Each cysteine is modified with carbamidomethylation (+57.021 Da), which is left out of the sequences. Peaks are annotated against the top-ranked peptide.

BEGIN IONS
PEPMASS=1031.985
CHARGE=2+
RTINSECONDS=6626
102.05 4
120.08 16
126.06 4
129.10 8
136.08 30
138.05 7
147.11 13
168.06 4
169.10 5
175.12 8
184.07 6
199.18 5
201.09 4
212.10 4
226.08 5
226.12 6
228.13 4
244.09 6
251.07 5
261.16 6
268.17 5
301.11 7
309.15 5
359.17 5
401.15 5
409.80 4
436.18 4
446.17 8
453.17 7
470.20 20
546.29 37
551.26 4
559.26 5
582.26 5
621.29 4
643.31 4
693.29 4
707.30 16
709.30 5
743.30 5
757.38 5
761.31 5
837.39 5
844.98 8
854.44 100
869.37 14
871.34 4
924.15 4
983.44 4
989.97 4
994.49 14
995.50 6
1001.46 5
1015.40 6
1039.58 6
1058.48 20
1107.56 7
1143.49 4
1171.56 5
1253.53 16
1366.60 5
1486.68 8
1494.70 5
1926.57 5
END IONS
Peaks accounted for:
102.05  a1
129.10  y1-H2O
136.08  imm(Y)
147.11  y1
226.08  b2-H2O
244.09  b2
261.16  y3
301.11  b3
309.15  internal-PPN
446.17  b4-H2O
546.29  y6
559.26  b5-H2O
643.31  y7-NH3
757.38  y8
761.31  b7-H2O
837.39  y9-NH3
854.44  y9
983.44  y10-H2O
994.49  y11-CH4SO
1001.46  y10
1058.48  y11
1171.56  y12
1486.68  y15
Peptide matches:
#1 ENGYLDSLLGM[+15.9949]PPNPSTGGK	0.90
Modified residues: oxidation on M11 | Chemical formula: C88H139N23O32S | Monoisotopic mass: 2061.9677 Da | Intensity explained: 54% | Backbone bonds with an ion: 11 of 19 | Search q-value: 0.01 | Taxon: Chlorella vulgaris

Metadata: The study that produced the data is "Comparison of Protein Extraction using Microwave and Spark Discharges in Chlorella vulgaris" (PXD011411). The sample is from Chlorella vulgaris. Pellets bead-homogenised in TRIS/NaCl/TCEP buffer with CHAPS rinse; acetone precipitation, TCEP reduction, iodoacetamide alkylation, trypsin digestion, C18 stage-tip desalting; nano-LC reversed-phase C18 245 min gradient on Q Exactive, DDA Top10 HCD, label-free. The sample: material: whole cells; treatment: spark discharge; extract: pellet; time: directly processed. Proteins were subjected to digestion with trypsin. Spectra from Q Exactive, fragmentation method HCD.